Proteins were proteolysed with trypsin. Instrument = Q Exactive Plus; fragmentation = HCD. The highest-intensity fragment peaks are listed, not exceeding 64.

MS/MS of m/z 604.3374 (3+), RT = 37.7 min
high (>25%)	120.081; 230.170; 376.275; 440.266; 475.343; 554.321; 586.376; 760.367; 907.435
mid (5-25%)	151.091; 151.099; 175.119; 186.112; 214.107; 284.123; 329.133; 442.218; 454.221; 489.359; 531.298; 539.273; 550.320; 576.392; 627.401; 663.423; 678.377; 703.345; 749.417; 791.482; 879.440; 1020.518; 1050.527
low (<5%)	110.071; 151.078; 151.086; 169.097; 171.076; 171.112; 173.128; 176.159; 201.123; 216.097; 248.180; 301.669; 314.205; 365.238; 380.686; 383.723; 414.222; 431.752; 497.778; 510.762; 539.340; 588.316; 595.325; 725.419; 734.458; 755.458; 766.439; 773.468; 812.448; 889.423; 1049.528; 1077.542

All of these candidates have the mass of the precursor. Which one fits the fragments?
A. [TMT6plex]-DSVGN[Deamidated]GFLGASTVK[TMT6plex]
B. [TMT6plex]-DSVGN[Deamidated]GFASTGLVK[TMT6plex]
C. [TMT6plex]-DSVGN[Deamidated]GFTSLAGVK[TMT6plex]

Option A. Tally of matched b and y ions: 13 for A, 7 for B and 7 for C.

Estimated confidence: 0.99
Matched peaks:
- 120.081: imm F
- 171.112: int(LG)
- 173.128: int(TV-CO)
- 201.123: int(TV)
- 216.097: int(GAS)
- 230.170: intact tag
- 376.275: y1+
- 414.222: b2-H2O+
- 475.343: y2+
- 531.298: b3+
- 576.392: y3+
- 588.316: b4+
- 663.423: y4+
- 703.345: b5+
- 734.458: y5+
- 760.367: b6+
- 773.468: y6-H2O+
- 791.482: y6+
- 879.440: a7+
- 889.423: b7-H2O+
- 907.435: b7+
- 1020.518: b8+
- 1077.542: b9+